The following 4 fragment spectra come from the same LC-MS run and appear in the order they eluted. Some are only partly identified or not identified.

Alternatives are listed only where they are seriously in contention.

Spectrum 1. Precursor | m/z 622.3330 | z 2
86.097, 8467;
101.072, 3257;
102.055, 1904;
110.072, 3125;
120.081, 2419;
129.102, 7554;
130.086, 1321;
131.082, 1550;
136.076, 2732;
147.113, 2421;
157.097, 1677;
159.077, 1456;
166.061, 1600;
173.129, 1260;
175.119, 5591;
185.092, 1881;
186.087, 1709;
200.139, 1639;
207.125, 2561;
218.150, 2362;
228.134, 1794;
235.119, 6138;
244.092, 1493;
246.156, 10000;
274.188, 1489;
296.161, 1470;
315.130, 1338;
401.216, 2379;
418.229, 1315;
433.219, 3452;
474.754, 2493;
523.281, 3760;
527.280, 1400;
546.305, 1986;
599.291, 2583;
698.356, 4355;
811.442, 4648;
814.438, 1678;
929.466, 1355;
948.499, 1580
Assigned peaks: 175.119 = y1; 246.156 = y2; 599.291 = y5; 698.356 = y6; 811.442 = y7; 948.499 = y8; 474.754 = y8++; 523.281 = y9++; 296.161 = b3; 433.219 = b4; 546.305 = b5; 207.125 = internal PH-CO; 235.119 = internal PH; 86.097 = imm. L/I; 110.072 = imm. H
Best candidate: (fo)-GIPHLVTHDAR
Assignment confidence: 85%
Lower-ranked matches: none close
Molecular formula: C54H86N18O16
Mass error: +3.6 ppm
Measured neutral mass: 1242.651 Da

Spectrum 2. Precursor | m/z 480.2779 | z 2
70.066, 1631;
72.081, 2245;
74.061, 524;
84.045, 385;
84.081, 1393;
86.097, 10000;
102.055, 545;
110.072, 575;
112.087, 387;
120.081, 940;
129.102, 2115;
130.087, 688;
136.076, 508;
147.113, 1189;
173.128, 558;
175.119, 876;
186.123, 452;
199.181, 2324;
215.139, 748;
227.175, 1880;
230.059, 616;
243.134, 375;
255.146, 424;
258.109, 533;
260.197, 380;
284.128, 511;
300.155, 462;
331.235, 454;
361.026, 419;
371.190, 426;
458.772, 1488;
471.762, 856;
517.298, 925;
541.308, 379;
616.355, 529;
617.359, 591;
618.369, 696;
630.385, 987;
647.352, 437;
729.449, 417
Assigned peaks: 175.119 = y1; 647.352 = y5; 541.308 = b4; 255.146 = y2-NH3; 129.102 = a1; 471.762 = precursor-NH3++; 70.066 = imm. P; 72.081 = imm. V; 84.045 = imm. E-H2O; 86.097 = imm. L/I; 102.055 = imm. E; 112.087 = imm. R-NH3; 120.081 = imm. F
Best candidate: (carb)-LRVEFPR
Assignment confidence: 25%
Lower-ranked matches: none close
Measured neutral mass: 958.541 Da

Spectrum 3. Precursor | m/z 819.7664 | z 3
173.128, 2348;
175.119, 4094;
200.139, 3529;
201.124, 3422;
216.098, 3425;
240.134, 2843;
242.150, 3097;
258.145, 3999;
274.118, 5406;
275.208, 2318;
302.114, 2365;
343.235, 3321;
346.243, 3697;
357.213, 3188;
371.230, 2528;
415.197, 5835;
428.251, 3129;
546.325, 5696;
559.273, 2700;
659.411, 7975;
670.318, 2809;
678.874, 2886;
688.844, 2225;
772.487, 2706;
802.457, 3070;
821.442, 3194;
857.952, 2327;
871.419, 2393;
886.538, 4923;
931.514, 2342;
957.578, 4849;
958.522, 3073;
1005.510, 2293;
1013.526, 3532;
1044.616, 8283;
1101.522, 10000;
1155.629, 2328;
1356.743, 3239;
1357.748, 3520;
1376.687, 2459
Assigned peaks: 275.208 = y2; 346.243 = y3; 546.325 = y5; 659.411 = y6; 772.487 = y7; 886.538 = y8; 957.578 = y9; 1044.616 = y10; 1356.743 = y13; 678.874 = y13++; 857.952 = y16++; 1013.526 = y19++; 1101.522 = b10; 1155.629 = y11-NH3; 302.114 = b3-NH3; 415.197 = b4-NH3; 173.128 = internal SL-CO; 200.139 = internal AK; 201.124 = internal SL; 216.098 = internal SQ; 357.213 = internal LKD; 1357.748 = y13 isotope
Best candidate: NGFIQ(-nh3)SLKDDPSQSANLLAEAKK
Assignment confidence: 40%
Lower-ranked matches: N(-nh3)GFIQSLKDDPSQSANLLAEAKK (confidence 30%)
Measured neutral mass: 2456.277 Da

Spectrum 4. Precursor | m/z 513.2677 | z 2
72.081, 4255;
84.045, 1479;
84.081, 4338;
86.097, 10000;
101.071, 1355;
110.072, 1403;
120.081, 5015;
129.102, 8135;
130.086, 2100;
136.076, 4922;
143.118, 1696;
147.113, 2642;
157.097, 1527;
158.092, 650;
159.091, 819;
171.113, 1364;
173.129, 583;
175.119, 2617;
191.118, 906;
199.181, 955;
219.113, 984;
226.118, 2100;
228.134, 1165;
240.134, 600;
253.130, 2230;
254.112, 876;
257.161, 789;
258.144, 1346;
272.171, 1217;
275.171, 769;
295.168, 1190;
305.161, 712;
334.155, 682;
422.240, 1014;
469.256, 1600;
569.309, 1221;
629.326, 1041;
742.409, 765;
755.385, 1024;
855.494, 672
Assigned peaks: 147.113 = y1; 275.171 = y2; 422.240 = y3; 569.309 = y4; 755.385 = y5; 129.102 = y1-H2O; 130.086 = y1-NH3; 257.161 = y2-H2O; 258.144 = y2-NH3; 253.130 = b2-H2O; 254.112 = b2-NH3; 84.045 = imm. Q-NH3; 84.081 = imm. K-NH3; 101.071 = imm. Q; 120.081 = imm. F; 159.091 = imm. W
Best candidate: (fo)-NKWFFQK
Assignment confidence: 85%
Lower-ranked matches: NK(fo)WFFQK (confidence 5%)
Molecular formula: C51H68N12O11
Mass error: +7.6 ppm
Source protein: Large ribosomal subunit protein eL27 (Rpl27, P61358)
Residues: 127-133
Measured neutral mass: 1024.521 Da

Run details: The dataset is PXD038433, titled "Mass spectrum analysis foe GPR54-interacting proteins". Origin (species): Mus musculus. Conditions of this sample: strain: RAW264.7; material: macrophage cell line whole-cell lysate; time: 20 minutes; extract: anti-Gpr54 immunoprecipitation, on-bead tryptic digest. Digestion of the proteins employed trypsin. For these measurements the instrument was Q Exactive and fragmentation was done by HCD.